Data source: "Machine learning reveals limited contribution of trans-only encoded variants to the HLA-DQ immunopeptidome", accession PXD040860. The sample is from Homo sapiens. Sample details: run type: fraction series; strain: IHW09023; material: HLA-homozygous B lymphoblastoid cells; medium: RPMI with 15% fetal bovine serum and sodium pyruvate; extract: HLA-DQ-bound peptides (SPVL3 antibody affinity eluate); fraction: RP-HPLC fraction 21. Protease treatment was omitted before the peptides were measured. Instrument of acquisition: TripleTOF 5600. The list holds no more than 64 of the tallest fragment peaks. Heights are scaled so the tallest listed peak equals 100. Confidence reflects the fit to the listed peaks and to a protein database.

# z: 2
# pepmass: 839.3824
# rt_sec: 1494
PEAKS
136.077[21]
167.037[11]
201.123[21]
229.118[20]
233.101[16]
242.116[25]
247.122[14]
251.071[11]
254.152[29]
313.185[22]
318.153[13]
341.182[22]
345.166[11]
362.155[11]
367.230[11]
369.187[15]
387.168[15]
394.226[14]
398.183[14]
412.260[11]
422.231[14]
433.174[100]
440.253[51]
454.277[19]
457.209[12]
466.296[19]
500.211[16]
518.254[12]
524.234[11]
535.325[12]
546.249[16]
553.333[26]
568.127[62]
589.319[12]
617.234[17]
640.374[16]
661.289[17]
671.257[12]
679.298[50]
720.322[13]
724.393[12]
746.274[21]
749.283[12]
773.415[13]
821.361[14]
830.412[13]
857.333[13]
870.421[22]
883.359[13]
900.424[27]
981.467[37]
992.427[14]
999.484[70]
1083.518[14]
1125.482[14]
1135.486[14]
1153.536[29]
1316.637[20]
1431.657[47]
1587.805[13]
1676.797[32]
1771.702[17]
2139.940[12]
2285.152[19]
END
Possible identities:
  SPGVVISDDEPGYDLD [firm, 99%]
Modifications: none
Calculated mass: 1676.7417 Da
Error: +5.1 ppm
Bond coverage: 9 of 15
Protein: Hypoxanthine-guanine phosphoribosyltransferase (HPRT1, P00492)
Neutral mass: 1676.750 Da
Residues the ladder does not order: S1-G3, P11-G12, D14-D16
Marked peaks: 136.08 Imm-Y, 229.12 y2-H2O, 242.12 b3, 254.15 PGV internal, 313.19 a4, 341.18 b4, 362.16 y3, 433.17 PGYD internal, 440.25 b5, 535.33 b6-H2O, 553.33 b6, 640.37 b7, 661.29 y6-H2O, 679.30 y6, 870.42 b9, 981.47 b10-H2O, 1153.54 b12